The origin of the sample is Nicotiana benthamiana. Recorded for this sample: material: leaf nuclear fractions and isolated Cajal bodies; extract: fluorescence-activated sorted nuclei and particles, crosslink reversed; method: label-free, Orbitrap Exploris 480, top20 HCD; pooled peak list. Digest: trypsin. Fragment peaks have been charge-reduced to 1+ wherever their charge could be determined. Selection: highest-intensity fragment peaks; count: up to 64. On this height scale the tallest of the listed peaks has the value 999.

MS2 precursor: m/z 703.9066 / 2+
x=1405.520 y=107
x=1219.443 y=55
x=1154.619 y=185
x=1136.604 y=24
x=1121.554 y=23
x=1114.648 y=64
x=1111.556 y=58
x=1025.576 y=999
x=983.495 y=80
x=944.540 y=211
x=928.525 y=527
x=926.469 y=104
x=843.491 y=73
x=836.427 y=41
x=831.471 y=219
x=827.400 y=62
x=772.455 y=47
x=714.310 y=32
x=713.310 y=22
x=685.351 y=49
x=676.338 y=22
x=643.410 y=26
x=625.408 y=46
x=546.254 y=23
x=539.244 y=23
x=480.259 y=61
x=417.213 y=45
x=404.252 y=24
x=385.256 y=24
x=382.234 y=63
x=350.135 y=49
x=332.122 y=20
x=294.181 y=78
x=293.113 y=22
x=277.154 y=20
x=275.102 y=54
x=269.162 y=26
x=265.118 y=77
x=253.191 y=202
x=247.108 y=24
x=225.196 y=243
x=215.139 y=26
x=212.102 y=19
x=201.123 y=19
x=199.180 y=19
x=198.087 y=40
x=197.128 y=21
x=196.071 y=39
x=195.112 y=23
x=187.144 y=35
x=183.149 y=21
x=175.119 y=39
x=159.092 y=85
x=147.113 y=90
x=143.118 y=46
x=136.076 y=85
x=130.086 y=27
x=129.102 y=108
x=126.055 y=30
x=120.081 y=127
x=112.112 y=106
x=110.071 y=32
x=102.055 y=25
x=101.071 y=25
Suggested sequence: (+26)-ILEPPPSYVPIR
ID confidence: fairly confident
Mods: an acetaldehyde adduct on the N-terminus
Calculated mass: 1405.7969 Da
Bond coverage: 6 of 11
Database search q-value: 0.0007
Protein: Splicing factor 3B subunit 1 (LOC104224074, A0A1U7WH24)
Precursor neutral mass: 1405.799 Da
Interpreted peaks:
1025.576: y9
928.525: y8
225.196: a2
831.471: y7
253.191: b2
1154.619: y10
112.112: a1
136.076: imm(Y)
382.234: b3
175.119: y1
102.055: imm(E)
385.256: y3
1136.604: y10-H2O
195.112: int. PP
197.128: int. VP